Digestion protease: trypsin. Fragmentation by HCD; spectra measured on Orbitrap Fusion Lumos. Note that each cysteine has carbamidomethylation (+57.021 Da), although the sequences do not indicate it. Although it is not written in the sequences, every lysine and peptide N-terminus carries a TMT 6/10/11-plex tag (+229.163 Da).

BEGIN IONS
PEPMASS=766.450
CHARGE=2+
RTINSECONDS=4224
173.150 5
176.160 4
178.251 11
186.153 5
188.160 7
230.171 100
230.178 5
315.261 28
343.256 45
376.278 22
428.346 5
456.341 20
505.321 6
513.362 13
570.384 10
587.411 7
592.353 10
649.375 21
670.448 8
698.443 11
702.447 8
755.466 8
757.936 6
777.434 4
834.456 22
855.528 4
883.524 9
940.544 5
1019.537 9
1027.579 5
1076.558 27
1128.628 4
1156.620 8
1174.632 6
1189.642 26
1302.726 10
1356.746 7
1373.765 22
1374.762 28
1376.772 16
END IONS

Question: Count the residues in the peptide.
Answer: Number of residues: 11.

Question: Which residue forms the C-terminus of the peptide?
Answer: K = lysine.

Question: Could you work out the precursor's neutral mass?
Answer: 1530.885 Da, i.e. (m/z − 1.00728) × 2.

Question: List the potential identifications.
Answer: LLGGQGQGSEK (prob. 0.99)

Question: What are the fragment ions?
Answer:
230.171	cleaved tag
315.261	a1
343.256	b1
376.278	y1
428.346	a2
456.341	b2
505.321	y2
513.362	b3
570.384	b4
592.353	y3
649.375	y4
670.448	a5
698.443	b5
755.466	b6
757.936	p-NH3++
777.434	y5
834.456	y6
855.528	a7
883.524	b7
940.544	b8
1019.537	y8
1027.579	b9
1076.558	y9
1128.628	a10
1156.620	b10
1189.642	y10

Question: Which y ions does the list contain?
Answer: y1, y2, y3, y4, y5, y6, y8, y9 and y10.

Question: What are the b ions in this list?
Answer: b1, b2, b3, b4, b5, b6, b7, b8, b9 and b10.